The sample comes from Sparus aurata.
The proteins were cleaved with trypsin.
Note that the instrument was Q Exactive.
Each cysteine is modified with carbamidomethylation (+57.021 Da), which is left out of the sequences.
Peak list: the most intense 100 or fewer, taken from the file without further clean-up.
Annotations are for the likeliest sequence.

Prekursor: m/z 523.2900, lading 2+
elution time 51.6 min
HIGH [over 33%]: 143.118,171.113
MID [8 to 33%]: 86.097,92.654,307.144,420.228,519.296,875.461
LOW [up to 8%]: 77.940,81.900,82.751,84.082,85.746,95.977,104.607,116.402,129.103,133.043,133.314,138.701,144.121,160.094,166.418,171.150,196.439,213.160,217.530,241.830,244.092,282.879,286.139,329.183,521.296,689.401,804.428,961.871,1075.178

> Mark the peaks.
- 143.12: a2
- 171.11: b2
- 307.14: y2
- 86.10: imm(L/I)
- 519.30: y4
- 420.23: y3
- 875.46: y8
- 244.09: int. ADG
- 804.43: y7
- 689.40: y6
- 129.10: y1-H2O
- 144.12: a2 M+1
- 213.16: int. IV
- 84.08: imm(K-NH3)
- 286.14: int. VAD
- 133.04: imm(C(cam))

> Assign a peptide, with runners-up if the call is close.
#1 AVADGIVLCK (firm)

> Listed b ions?
b2.